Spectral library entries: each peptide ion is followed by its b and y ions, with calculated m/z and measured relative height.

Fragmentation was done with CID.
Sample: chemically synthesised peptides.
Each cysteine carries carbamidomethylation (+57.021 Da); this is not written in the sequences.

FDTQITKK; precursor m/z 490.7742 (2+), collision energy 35
147.1128 40 y1
263.1026 230 b2
275.2078 70 y2
359.7265 999 y6²⁺
364.1503 60 b3
376.2554 200 y3
417.7214 200 b7²⁺
605.2930 100 b5
617.3981 130 y5
706.3406 40 b6
718.4457 529 y6
833.4727 110 y7
834.4356 80 b7

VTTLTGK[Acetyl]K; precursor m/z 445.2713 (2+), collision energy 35
147.1128 30 y1
201.1234 340 b2
302.1711 20 b3
317.2183 10 y2
345.2133 100 y6²⁺
374.2398 260 y3
395.7371 70 y7²⁺
415.2551 100 b4
475.2875 370 y4
516.3028 70 b5
588.3715 150 y5
689.4192 999 y6
743.4298 60 b7
790.4669 110 y7

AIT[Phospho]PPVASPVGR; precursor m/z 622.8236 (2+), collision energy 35
185.1284 20 b2
232.1404 50 y2
331.2088 20 y3
343.2032 10 y7²⁺
366.1425 340 b3
391.7296 40 y8²⁺
428.2616 360 y4
440.2560 999 y9²⁺
463.1952 20 b4
515.2936 260 y5
530.7630 100 y10²⁺
560.2480 30 b5
586.3307 300 y6
587.3050 60 y11²⁺
659.3164 100 b6
685.3992 40 y7
730.3535 40 b7
782.4519 100 y8
817.3856 80 b8
879.5047 709 y9
914.4383 50 b9
1013.5067 30 b10
1060.5187 50 y10
1070.5282 10 b11
1173.6028 40 y11

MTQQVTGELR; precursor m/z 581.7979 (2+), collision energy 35
175.1190 70 y1
233.0954 70 b2
288.2030 300 y2
361.1540 70 b3
417.2456 120 y3
465.7538 490 y8²⁺
474.2671 579 y4
489.2126 240 b4
516.2776 280 y9²⁺
575.3148 999 y5
588.2810 90 b5
674.3832 500 y6
689.3287 160 b6
746.3502 70 b7
802.4418 519 y7
875.3928 150 b8
930.5003 190 y8
988.4768 90 b9
1031.5480 50 y9